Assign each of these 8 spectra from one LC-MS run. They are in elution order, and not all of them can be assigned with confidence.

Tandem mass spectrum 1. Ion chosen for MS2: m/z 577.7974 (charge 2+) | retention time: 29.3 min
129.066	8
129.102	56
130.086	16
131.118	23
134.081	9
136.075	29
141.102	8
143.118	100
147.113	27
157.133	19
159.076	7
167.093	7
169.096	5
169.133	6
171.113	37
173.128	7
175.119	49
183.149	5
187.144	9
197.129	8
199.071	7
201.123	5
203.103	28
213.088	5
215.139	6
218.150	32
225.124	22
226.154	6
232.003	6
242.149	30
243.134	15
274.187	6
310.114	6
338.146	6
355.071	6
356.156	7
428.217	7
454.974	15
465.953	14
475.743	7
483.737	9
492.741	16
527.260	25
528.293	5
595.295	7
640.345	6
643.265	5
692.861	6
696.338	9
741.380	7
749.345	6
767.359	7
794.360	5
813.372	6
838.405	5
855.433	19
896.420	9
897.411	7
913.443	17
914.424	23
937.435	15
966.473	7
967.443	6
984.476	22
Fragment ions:
ion	m/z
y1-H2O+	129.102
y1-NH3+	130.086
a2+	143.118
y1+	147.113
b2+	171.113
y2-NH3+	201.123
y2+	218.150
y7++	428.217
y8-H2O++	483.737
y8++	492.741
y4+	527.260
y5+	640.345
y7-NH3+	838.405
y7+	855.433
b8+	937.435
y8-H2O+	966.473
y8-NH3+	967.443
y8+	984.476
Plausible peptides: {"GLENTLH[+57.0215]DAK": "toss-up, 60%", "GLENTLHD[+57.0215]AK": "long shot, 10%"}

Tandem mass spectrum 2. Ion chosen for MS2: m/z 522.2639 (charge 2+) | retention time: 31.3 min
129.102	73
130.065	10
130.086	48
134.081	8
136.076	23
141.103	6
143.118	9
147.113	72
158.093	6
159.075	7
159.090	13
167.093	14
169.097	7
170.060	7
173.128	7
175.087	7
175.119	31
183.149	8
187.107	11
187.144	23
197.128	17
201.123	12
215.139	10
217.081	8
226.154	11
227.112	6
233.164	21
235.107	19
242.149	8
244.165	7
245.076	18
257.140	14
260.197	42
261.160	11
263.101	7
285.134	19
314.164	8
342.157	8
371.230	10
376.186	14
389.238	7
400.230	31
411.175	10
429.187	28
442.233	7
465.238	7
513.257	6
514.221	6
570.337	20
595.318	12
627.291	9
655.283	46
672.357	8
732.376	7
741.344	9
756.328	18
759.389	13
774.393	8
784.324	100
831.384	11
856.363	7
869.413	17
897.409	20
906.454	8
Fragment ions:
ion	m/z
y1-H2O+	129.102
y1-NH3+	130.086
y1+	147.113
a2+	257.140
y2+	260.197
b2+	285.134
y3-H2O+	371.230
y3+	389.238
p-H2O++	513.257
a5+	627.291
b5+	655.283
y5+	672.357
a6+	756.328
y6+	759.389
b6+	784.324
a7+	869.413
b7+	897.409
y7+	906.454
Plausible peptides: {"HFSPE[+57.0215]ELK": "toss-up, 55%"}

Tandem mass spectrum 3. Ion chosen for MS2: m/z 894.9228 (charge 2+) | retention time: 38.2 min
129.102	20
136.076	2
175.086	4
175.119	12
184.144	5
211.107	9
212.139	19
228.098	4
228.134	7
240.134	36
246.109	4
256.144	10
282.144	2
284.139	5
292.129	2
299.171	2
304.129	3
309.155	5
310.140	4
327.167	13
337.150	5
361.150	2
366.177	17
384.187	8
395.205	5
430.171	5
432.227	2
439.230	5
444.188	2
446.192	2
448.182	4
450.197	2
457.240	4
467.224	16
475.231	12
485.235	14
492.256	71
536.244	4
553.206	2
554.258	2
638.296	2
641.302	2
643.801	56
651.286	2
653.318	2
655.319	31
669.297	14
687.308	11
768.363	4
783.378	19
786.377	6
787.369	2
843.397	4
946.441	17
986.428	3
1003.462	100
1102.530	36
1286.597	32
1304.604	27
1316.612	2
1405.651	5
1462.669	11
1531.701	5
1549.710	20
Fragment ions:
ion	m/z
imm Y	136.076
y1+	175.119
b2-NH3+	211.107
b2+	228.134
YQ internal	292.129
y3+	395.205
y4-NH3+	475.231
y4+	492.256
y5-NH3+	638.296
y5+	655.319
b6-H2O+	669.297
b6+	687.308
b7-H2O+	768.363
y6+	783.378
b7+	786.377
b8+	843.397
y7+	946.441
y8-NH3+	986.428
y8+	1003.462
y9+	1102.530
Plausible peptides: {"VQS[+27.9949]GTWVGYQYPGYR": "toss-up, 50%", "VQSGT[+27.9949]WVGYQYPGYR": "long shot, 25%"}

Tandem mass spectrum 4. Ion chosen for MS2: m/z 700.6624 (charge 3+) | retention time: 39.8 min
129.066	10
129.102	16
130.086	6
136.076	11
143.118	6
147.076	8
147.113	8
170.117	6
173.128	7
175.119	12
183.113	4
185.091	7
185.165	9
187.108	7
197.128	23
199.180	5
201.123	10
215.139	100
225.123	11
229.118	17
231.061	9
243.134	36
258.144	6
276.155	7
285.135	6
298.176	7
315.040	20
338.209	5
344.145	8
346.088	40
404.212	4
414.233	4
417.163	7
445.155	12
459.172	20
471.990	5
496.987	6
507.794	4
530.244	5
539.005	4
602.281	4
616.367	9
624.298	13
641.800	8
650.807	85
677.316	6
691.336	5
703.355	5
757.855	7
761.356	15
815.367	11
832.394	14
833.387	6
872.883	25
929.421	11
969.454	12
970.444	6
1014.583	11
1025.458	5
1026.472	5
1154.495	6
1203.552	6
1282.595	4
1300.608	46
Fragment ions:
ion	m/z
y1-H2O+	129.102
y1-NH3+	130.086
imm Y	136.076
y1+	147.113
PS internal	185.091
VP internal	197.128
ID-CO internal	201.123
a2+	215.139
b2-H2O+	225.123
ID internal	229.118
DD internal	231.061
b2+	243.134
y2-H2O+	258.144
y2+	276.155
FH internal	285.135
b3-H2O+	338.209
IDD internal	344.145
DDD internal	346.088
y3+	404.212
DDDV internal	445.155
IDDD internal	459.172
y10++	602.281
y5+	624.298
y11-H2O++	641.800
y11++	650.807
PSFHAH internal	677.316
y12-H2O++	691.336
y13++	757.855
y6+	761.356
y14++	815.367
y7+	832.394
y15++	872.883
y16++	929.421
y8+	969.454
y10+	1203.552
y11-H2O+	1282.595
y11+	1300.608
Plausible peptides: {"EIIDDDVPSFHAHGYQEK": "near certain, 99%"}
Share of listed intensity explained: 77%
Cleavages seen: 13 of 17
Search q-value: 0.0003
Protein match: Beta-crystallin B2 (CRYBB2, P43320)

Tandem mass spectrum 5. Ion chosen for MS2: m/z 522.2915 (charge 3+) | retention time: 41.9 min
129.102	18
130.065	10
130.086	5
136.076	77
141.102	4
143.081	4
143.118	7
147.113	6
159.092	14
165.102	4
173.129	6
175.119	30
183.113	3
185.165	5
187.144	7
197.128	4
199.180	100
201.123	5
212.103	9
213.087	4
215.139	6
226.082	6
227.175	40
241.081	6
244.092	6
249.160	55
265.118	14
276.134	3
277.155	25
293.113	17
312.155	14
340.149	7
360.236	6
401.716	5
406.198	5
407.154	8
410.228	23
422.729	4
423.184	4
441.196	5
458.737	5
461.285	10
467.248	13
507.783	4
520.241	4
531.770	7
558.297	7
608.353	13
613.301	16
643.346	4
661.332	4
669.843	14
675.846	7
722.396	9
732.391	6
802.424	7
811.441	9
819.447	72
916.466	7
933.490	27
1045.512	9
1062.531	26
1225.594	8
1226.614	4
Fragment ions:
ion	m/z
y1-H2O+	129.102
y1-NH3+	130.086
imm Y	136.076
y1+	147.113
a2+	199.180
NP internal	212.103
b2+	227.175
y7-NH3++	401.716
LYE internal	406.198
y7++	410.228
y8-NH3++	458.737
y8++	467.248
LYEN internal	520.241
y9++	531.770
y5+	608.353
y10++	613.301
y11-NH3++	661.332
y11++	669.843
y6+	722.396
y7-NH3+	802.424
y7+	819.447
y8-NH3+	916.466
y8+	933.490
y9-NH3+	1045.512
y9+	1062.531
y10+	1225.594
Plausible peptides: {"IILYENPNFT[+27.9949]GKK": "very likely, 85%"}
Share of listed intensity explained: 61%
Cleavages seen: 8 of 12
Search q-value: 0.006
Protein match: Beta-crystallin B2 (CRYBB2, P43320)

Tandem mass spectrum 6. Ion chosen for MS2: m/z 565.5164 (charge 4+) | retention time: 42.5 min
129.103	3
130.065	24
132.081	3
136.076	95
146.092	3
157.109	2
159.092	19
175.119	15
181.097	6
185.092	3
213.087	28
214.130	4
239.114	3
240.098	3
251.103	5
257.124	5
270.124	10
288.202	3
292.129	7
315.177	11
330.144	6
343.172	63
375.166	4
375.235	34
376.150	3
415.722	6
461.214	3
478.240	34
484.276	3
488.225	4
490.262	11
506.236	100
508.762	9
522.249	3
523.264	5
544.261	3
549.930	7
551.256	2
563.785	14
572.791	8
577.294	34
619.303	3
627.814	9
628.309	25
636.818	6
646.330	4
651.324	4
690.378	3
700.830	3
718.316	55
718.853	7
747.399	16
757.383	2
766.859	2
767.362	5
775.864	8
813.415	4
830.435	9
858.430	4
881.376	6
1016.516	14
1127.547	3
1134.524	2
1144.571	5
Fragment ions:
ion	m/z
imm Y	136.076
y1-H2O+	157.109
y1+	175.119
y3+	375.235
y4+	490.262
y10-NH3++	544.261
y5+	577.294
b6-H2O+	690.378
Plausible peptides: {"KGIYVM[+15.9949]ESDDTPVTESDLSR as its M+1 isotope": "long shot, 35%"}

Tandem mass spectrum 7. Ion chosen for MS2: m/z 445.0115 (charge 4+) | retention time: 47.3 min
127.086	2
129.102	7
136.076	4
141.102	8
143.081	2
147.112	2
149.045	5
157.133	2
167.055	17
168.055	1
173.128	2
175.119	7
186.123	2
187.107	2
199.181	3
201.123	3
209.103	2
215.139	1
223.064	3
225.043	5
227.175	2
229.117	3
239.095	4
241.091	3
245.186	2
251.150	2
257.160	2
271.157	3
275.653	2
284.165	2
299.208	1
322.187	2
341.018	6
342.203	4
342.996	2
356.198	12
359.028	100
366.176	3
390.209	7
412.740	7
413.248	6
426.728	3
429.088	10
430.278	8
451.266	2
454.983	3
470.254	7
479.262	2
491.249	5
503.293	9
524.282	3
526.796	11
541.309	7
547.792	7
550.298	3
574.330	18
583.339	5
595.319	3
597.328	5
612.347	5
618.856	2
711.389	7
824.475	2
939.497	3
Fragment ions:
ion	m/z
b2-H2O++	141.102
y1+	175.119
b1+	186.123
b4++	271.157
b2+	299.208
LHA internal	322.187
LLD internal	342.203
y7++	356.198
DLH internal	366.176
y4+	390.209
y8++	412.740
b3+	413.248
y9++	470.254
LDLH internal	479.262
y5+	503.293
b4-NH3+	524.282
y10++	526.796
b4+	541.309
y6+	574.330
y11++	583.339
b5-NH3+	595.319
b5+	612.347
y12++	618.856
y7+	711.389
y8+	824.475
y9+	939.497
Plausible peptides: {"[+57.0215]-KLNQALLDLHALGSAR": "likely, 70%", "K[+57.0215]LNQALLDLHALGSAR": "long shot, 20%"}
Protein match: Ferritin light chain (FTL, P02792)

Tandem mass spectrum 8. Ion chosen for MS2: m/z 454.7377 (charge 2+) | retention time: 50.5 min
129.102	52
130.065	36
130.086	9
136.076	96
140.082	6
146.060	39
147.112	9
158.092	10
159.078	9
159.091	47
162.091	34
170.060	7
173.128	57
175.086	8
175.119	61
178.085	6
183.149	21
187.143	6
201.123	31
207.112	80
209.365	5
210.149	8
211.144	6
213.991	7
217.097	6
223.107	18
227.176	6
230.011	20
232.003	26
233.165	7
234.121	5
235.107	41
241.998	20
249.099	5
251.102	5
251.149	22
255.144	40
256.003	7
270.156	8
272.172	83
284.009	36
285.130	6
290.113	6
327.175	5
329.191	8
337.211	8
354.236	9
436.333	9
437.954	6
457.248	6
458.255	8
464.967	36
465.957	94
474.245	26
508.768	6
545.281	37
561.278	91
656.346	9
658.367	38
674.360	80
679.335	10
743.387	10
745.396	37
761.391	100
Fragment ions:
ion	m/z
y1-NH3+	158.092
imm W	159.091
SL-CO internal	173.128
y1+	175.119
SL internal	201.123
a2+	207.112
b2-H2O+	217.097
b2+	235.107
y2-NH3+	255.144
y2+	272.172
SW[+15.9949] internal	290.113
y3+	474.245
y4+	561.278
y5-H2O+	656.346
y5+	674.360
y6-H2O+	743.387
y6+	761.391
Plausible peptides: {"FSLSW[+15.9949]PR": "likely, 75%"}

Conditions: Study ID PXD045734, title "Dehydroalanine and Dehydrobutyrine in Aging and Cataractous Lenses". Organism(s): Homo sapiens. The study quantifies dehydroalanine and dehydrobutyrine modifications on human lens proteins as a function of donor age and age-related nuclear cataract. Lenses from donors of different age groups, with or without cataract, were dissected into regions and fractionated by solubility before label-free proteomics. Digestion protease: trypsin. Fragmentation by HCD; spectra measured on Q Exactive.